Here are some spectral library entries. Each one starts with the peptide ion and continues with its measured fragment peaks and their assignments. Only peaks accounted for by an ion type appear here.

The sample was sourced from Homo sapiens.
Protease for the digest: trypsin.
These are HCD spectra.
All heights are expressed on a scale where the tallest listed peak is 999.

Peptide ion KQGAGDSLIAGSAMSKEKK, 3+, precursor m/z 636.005
101.071 61 imm(Q)
101.108 24 a1+
102.055 78 imm(E)
129.066 46 int GA
129.103 999 y1-H2O+
130.087 80 y1-NH3+
147.113 125 y1+
198.087 30 int AGS-H2O
201.124 45 int SL
216.098 23 int AGS
216.135 25 int SK
239.150 40 b2-H2O+
240.135 111 b2-NH3+
257.125 24 int QGA
257.161 38 b2+
257.198 27 y2-H2O+
258.145 42 int KE
275.208 77 y2+
370.192 22 b8-H2O++
379.196 48 b8++
386.241 35 y3-H2O+
404.252 27 y3+
411.232 27 y7++
435.738 51 b9++
454.749 41 y8++
483.260 62 y9++
499.769 21 b11++
518.777 96 y10++
532.347 34 y4+
575.319 67 y11++
619.379 41 y5+
630.007 34 precursor-H2O+++
630.335 116 precursor-NH3+++
644.301 100 b7+
739.378 38 b8-H2O+
740.361 35 b8-NH3+
750.421 78 y6+
757.385 417 b8+
816.409 55 b17++
821.458 58 y7+
825.431 166 y17++
870.470 133 b9+
880.457 77 b18++
880.952 120 y18-NH3++
889.460 102 y18++
908.491 70 y8+
941.506 25 b10+
965.509 238 y9+
1018.540 23 y10-H2O+
1036.547 246 y10+
1149.632 39 y11+
Assignment confidence: 0.99

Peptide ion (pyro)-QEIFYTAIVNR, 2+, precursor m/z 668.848
175.119 91 y1+
214.119 41 int VN
233.164 50 int IF-CO
241.081 21 b2+
261.159 43 int IF
272.134 49 y2-NH3+
283.143 131 int FY-CO
286.176 22 int TAI
289.161 110 y2+
311.138 22 int FY
326.171 155 a3+
336.156 21 b3-H2O+
354.166 424 b3+
371.203 52 y3-NH3+
388.230 262 y3+
473.238 102 a4+
501.234 256 b4+
501.314 285 y4+
572.351 395 y5+
664.298 66 b5+
673.399 999 y6+
747.332 96 b6-H2O+
765.349 41 b6+
818.450 64 y7-H2O+
836.463 740 y7+
965.521 23 y8-H2O+
966.512 20 y8-NH3+
983.532 214 y8+
Assignment confidence: 0.99

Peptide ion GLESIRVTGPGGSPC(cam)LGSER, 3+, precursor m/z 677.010
102.055 113 imm(E)
127.087 33 int GP-CO
143.118 839 a2+
155.082 53 int GP
159.077 31 int TG
171.113 433 b2+
175.119 146 y1+
183.113 39 int SI-H2O
201.124 68 int SI
212.103 54 int GPG
230.096 48 int PC(cam)-CO
243.134 34 int LE
258.091 84 int PC(cam)
299.136 64 int PGGS
300.156 43 b3+
391.194 34 y3+
409.695 894 y7++
448.216 289 y4+
453.213 86 y8++
549.752 66 y11-H2O++
558.759 171 y11++
561.300 226 y5+
587.268 83 y12++
597.320 54 b13-H2O++
606.325 69 b13++
656.374 75 b6+
671.004 69 precursor-H2O+++
721.330 181 y6+
755.441 71 b7+
756.371 35 y15-H2O++
765.379 153 y15++
818.383 999 y7+
821.922 97 y16++
856.430 126 y17-H2O++
856.489 133 b8+
865.437 430 y17++
905.414 90 y8+
913.510 311 b9+
920.949 168 y18-H2O++
929.959 593 y18++
962.436 76 y9+
1019.457 149 y10+
1067.579 51 b11+
1116.507 41 y11+
1124.609 95 b12+
1173.535 58 y12+
1183.640 39 a13+
1193.624 44 b13-H2O+
1211.640 220 b13+
Assignment confidence: 0.99